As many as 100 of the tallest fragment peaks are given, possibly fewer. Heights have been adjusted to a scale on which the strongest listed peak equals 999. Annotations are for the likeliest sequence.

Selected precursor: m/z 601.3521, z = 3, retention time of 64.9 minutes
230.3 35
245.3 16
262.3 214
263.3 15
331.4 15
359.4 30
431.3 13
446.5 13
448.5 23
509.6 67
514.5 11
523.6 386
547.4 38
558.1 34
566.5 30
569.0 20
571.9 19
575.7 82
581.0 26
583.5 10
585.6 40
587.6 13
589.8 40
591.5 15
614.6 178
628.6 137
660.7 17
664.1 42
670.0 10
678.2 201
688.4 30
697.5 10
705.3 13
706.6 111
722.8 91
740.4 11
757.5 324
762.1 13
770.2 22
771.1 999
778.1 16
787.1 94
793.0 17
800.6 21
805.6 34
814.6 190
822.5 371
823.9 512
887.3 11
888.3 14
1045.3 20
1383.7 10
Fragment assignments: 262.3 = y2+ +SR; 448.5 = y4+ +GE; 757.5 = y7+ +PLV; 558.1 = y8++ +K(+229.16); 614.6 = y9++ +L; 722.8 = y11++ +SE; 359.4 = b1+ +(+229.16)-E; 688.4 = b4+ +SEL; 523.6 = b5++ +K(+229.16); 628.6 = b7++ +PL; 678.2 = b8++ +V; 706.6 = b9++ +G; 771.1 = b10++ +E; 814.6 = b11++ +S; 805.6 = b11-H2O++
Putative peptide: (+229.16)-ESELK(+229.16)PLVGESR
Estimated confidence: secure
Other candidates: n/a
PTMs: a TMT 6/10/11-plex tag on the N-terminus and a TMT 6/10/11-plex tag on K5
Formula: C73[13C]8H138N18[15N]2O25
Calculated monoisotopic mass: 1801.0351 Da
Mass error: -0.4 ppm
Matched intensity: 63%
Cleavages seen: 9 of 11

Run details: Material from Homo sapiens was analysed. The sample: run type: fraction series; material: hiPSC-derived pancreatic endocrine cells and adult pancreatic islets (mixed in TMT pool); extract: basic pH reversed-phase peptide fraction. Enzyme: trypsin. The mass spectrometer used was Orbitrap Fusion, with CID as the fragmentation method. Fragment masses are of low resolution, good to about 0.5 m/z.